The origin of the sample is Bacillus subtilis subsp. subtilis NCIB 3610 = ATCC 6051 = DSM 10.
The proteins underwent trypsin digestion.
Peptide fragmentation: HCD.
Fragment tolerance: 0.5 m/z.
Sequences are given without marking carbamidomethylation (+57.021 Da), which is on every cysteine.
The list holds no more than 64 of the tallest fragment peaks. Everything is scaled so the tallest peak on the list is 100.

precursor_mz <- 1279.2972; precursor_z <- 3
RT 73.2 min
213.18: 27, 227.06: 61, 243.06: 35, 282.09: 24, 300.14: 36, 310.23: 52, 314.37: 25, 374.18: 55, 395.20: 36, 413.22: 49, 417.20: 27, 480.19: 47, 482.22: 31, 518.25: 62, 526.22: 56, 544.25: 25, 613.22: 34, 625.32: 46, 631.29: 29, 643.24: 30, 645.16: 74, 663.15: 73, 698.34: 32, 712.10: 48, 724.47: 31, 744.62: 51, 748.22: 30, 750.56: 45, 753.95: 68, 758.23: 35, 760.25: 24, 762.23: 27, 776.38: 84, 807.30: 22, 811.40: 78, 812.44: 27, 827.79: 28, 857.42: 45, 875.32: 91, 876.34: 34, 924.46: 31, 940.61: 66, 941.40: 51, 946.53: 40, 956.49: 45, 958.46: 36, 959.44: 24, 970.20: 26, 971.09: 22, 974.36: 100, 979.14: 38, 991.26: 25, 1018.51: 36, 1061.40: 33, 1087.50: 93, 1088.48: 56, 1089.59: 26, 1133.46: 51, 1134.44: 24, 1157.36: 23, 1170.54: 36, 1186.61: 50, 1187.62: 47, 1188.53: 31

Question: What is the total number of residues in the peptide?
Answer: 32 residues long.

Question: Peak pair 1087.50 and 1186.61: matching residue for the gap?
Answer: gap=99.11; residue=valine (V); residue mass=99.07

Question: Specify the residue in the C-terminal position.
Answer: Residue: arginine (R).

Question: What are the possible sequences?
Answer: {"EGLRELLFEVANQLENTPEFPLYDEEELTQNR": "99%"}

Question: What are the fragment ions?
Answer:
b3-H2O+ 282.09
b3+ 300.14
y3+ 417.20
y4+ 518.25
b9++ 544.25
y5+ 631.29
b6+ 698.34
b13++ 750.56
y6+ 760.25
b14++ 807.30
b7+ 811.40
b7+ 13C 812.44
b8+ 958.46
b8+ 13C 959.44
b17-H2O++ 970.20
b17++ 979.14
y16++ 991.26
y8+ 1018.51
b9+ 1087.50
b9+ 13C 1088.48
y9+ 1133.46
y9+ 13C 1134.44
b10+ 1186.61
b10+ 13C 1187.62

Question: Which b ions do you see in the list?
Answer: b3, b6, b7, b8, b9, b10, b13, b14 and b17.

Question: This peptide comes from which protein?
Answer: GTPase Obg (obg, P20964), residues 315 to 346.